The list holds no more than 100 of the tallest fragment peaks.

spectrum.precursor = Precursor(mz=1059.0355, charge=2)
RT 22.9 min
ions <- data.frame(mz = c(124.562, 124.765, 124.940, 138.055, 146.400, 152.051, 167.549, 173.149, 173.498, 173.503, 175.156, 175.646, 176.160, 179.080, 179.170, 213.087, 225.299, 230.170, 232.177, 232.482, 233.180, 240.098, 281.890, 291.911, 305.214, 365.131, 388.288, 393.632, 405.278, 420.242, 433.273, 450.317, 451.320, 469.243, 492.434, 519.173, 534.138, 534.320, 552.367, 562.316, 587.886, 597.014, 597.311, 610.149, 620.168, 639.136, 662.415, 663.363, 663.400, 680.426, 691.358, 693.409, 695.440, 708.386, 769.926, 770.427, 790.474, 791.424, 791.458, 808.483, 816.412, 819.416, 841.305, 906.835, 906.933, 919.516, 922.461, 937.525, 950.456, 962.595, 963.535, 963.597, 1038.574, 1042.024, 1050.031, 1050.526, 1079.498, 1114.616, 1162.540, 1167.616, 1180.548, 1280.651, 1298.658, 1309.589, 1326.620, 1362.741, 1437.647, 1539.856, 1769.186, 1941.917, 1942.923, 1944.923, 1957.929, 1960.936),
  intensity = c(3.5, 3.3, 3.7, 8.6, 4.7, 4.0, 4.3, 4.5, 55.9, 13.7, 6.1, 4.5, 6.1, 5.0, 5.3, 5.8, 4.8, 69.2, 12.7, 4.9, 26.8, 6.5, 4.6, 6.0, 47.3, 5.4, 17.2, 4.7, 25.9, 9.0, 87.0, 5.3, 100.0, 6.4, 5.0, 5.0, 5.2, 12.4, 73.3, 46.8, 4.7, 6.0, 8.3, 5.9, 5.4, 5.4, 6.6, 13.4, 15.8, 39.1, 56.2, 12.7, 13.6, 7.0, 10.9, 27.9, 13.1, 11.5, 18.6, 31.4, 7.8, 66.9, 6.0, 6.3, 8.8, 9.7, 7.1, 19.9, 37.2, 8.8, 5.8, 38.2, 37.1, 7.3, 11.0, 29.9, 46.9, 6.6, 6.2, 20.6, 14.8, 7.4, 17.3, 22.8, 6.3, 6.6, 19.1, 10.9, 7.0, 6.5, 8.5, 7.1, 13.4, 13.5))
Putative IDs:
1. [+304.2071]-QEEQMETEQQTK[+304.2071] - high
Modifications: a TMTpro tag on the N-terminus and a TMTpro tag on K12
Precursor error: -1.8 ppm
Share of listed intensity explained: 61%
Backbone bonds with an ion: 11 of 11
Species: Rattus norvegicus
Interpreted peaks: 451.320 = y1, 552.367 = y2, 680.426 = y3, 808.483 = y4, 937.525 = y5, 1038.574 = y6, 1167.616 = y7, 1298.658 = y8, 433.273 = b1, 562.316 = b2, 691.358 = b3, 819.416 = b4, 950.456 = b5, 1079.498 = b6, 1180.548 = b7, 1309.589 = b8, 1437.647 = b9, 662.415 = y3-H2O, 663.400 = y3-NH3, 790.474 = y4-H2O, 791.458 = y4-NH3, 919.516 = y5-H2O, 1280.651 = y8-H2O, 1162.540 = b7-H2O, 405.278 = a1, 534.320 = a2, 663.363 = a3, 791.424 = a4, 922.461 = a5, 1050.031 = precursor-H2O(2+), 1050.526 = precursor-NH3(2+), 305.214 = whole tag

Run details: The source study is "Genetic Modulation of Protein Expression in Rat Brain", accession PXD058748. This one is from Rattus norvegicus. Experimental condition: material: whole brain. The protease used was trypsin. Instrument: Orbitrap Fusion (fragmentation by HCD).